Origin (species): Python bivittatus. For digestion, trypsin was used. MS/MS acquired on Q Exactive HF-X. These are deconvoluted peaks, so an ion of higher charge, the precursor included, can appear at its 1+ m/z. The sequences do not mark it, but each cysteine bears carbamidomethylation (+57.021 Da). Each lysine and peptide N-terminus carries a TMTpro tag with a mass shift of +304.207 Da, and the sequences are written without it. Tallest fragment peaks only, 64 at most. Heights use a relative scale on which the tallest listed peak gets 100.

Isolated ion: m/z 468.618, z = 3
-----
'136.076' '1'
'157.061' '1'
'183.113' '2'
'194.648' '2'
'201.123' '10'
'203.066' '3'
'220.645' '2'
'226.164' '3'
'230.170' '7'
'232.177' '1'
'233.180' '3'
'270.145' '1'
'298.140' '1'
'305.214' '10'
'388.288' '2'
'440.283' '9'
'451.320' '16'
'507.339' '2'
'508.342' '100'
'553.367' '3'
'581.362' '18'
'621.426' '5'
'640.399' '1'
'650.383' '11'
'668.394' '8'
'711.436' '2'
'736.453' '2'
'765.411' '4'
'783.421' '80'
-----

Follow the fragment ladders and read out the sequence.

Neutral precursor mass: 1402.832 Da, from m/z 468.618 at charge 3+.

For the y series, read from the C-terminus and start from water plus a proton (19.018):
y1 451.320: +432.302 = K(+304.21)
y2 508.342: +57.022 = G
y3 621.426: +113.084 = L/I
y4 736.453: +115.027 = D
Subtract the last y ion from the whole peptide (MH+): 667.39 = residues not identified by this step

b ions read from the N-terminal end; the starting point is a proton (1.007):
b2 581.362: +580.355 = a gap (could be L/I + Y, after taking off the terminal +304.21, in either order)
b3 668.394: +87.032 = S
b4 783.421: +115.027 = D
The last b ion falls 602.41 short of MH+ minus water, which corresponds to residues not identified by this step

So far the sequence reads [gap 580.355]SDLGK, with masses in place of the unread parts. L stands for leucine or isoleucine, which have the same mass.

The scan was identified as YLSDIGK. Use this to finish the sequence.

Gap 580.355 -> [TMTpro]-YL (580.355)
Calculated mass 1402.832 Da; observed 1402.832 Da.

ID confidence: 0.99
Ions assigned: [(451.32, "y1"), (226.16, "y1^2+"), (508.34, "y2"), (621.43, "y3"), (736.45, "y4"), (581.36, "b2"), (668.39, "b3"), (783.42, "b4"), (650.38, "b3-H2O"), (765.41, "b4-H2O"), (440.28, "a1"), (553.37, "a2"), (640.40, "a3"), (183.11, "LS-H2O internal"), (201.12, "LS internal"), (203.07, "SD internal"), (136.08, "imm. Y"), (305.21, "cleaved tag")]